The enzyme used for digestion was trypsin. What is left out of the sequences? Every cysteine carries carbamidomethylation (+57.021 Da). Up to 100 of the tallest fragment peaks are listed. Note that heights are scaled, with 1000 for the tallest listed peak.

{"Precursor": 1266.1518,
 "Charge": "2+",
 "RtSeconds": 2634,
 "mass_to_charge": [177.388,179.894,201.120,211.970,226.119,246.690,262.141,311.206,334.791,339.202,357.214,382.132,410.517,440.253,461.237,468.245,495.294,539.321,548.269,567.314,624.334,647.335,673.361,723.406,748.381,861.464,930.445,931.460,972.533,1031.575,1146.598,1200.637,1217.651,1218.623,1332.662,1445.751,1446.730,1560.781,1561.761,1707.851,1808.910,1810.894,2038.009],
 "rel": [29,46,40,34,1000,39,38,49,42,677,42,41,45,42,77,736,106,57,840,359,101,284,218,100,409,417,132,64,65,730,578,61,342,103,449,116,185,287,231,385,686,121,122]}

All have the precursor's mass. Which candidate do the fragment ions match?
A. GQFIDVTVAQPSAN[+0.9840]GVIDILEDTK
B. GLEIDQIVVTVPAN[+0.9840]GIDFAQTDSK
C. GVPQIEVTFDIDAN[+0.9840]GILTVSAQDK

Answer C: GVPQIEVTFDIDAN[+0.9840]GILTVSAQDK. Ion types: b and y; matched: 0 for A, 0 for B and 17 for C.

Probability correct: 99%
Annotation:
- int(PQ), 226.119
- y5, 548.269
- int(PQIE), 468.245
- y10, 1031.575
- y17, 1808.910
- int(PQI), 339.202
- y11, 1146.598
- y13, 1332.662
- y8, 861.464
- y7, 748.381
- y16, 1707.851
- int(PQIEV), 567.314
- y12, 1217.651
- y15, 1560.781
- y6, 647.335
- y14, 1445.751
- b5, 495.294
- b6, 624.334
- b7, 723.406
- y4, 461.237
- y2, 262.141